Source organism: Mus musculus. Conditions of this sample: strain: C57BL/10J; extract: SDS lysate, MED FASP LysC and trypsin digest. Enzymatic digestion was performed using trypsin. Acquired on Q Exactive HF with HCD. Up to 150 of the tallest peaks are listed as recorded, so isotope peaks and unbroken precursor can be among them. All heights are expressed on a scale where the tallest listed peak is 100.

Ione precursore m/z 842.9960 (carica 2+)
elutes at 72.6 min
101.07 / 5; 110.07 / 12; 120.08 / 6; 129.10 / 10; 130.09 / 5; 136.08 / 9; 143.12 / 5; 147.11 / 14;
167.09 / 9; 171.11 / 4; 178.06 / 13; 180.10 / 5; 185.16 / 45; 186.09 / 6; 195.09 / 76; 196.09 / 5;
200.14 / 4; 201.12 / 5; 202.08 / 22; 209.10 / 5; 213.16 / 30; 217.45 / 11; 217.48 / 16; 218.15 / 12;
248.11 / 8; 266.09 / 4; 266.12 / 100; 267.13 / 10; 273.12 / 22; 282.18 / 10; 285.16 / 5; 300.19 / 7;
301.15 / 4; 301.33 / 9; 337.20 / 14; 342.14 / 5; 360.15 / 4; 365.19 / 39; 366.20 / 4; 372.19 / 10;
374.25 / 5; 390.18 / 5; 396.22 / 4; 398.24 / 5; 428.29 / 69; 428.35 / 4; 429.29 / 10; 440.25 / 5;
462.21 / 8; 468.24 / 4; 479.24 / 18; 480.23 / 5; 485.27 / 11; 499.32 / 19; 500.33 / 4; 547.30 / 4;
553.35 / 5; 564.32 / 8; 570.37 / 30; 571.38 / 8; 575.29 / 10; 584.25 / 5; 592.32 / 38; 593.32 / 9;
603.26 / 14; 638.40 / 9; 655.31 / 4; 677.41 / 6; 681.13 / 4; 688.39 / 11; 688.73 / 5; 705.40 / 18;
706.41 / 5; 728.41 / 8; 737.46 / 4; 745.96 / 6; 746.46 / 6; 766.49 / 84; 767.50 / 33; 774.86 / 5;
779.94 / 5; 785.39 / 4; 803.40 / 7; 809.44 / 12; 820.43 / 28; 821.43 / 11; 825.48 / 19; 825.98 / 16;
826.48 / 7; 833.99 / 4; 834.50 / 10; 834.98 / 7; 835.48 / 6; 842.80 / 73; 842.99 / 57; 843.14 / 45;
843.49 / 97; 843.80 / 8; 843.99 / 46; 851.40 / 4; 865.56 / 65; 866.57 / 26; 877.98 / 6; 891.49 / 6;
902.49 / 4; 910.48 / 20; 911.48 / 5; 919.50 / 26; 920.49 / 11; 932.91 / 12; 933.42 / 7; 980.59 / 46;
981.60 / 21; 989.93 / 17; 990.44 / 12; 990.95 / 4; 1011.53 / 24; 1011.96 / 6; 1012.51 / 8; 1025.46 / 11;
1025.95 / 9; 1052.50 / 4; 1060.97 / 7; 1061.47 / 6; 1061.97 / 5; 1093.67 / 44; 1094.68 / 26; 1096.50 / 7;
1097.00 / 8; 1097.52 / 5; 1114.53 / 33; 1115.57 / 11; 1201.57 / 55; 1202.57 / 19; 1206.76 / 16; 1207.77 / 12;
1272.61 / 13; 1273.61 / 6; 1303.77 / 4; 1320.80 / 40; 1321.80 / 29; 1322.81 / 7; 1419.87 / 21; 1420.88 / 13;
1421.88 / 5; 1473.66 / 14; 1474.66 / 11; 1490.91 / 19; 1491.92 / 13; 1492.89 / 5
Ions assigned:
- 147.11: y1
- 374.25: y3
- 570.37: y5
- 766.49: y7
- 865.56: y8
- 980.59: y9
- 1093.67: y10
- 1206.76: y11
- 1320.80: y12
- 1419.87: y13
- 1490.91: y14
- 745.96: y14^2
- 195.09: b2
- 266.12: b3
- 365.19: b4
- 479.24: b5
- 592.32: b6
- 705.40: b7
- 820.43: b8
- 919.50: b9
- 129.10: y1-18
- 130.09: y1-17
- 553.35: y5-17
- 1303.77: y12-17
- 248.11: b3-18
- 462.21: b5-17
- 575.29: b6-17
- 803.40: b8-17
- 167.09: a2
- 337.20: a4
- 564.32: a6
- 677.41: a7
- 833.99: p-18^2
- 143.12: internal-AV-28
- 171.11: internal-AV
- 209.10: internal-HA
- 285.16: internal-AVN
- 398.24: internal-AVNL
- 110.07: imm. H
- 196.09: b2 M+1
- 267.13: b3 M+1
- 366.20: b4 M+1
- 571.38: y5 M+1
- 593.32: b6 M+1
- 706.41: b7 M+1
- 746.46: y14^2 M+1
- 767.50: y7 M+1
- 821.43: b8 M+1
- 866.57: y8 M+1
- 920.49: b9 M+1
- 1094.68: y10 M+1
- 1207.77: y11 M+1
- 1321.80: y12 M+1
- 1322.81: y12 M+2
- 1420.88: y13 M+1
- 1421.88: y13 M+2
- 1491.92: y14 M+1
Suggested sequence: GHAVNLLDVPVPVARK
Match confidence: 0.98
Mods: none; Theoretical neutral mass: 1683.9784 Da; Precursor error: -0.6 ppm; Matched intensity: 46%; Bonds covered: 11 of 15; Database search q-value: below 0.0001; Protein: Dynamin-1-like protein (Dnm1l, Q8K1M6); Location: 620-635; Organism: Mus musculus; Precursor neutral mass: 1683.977 Da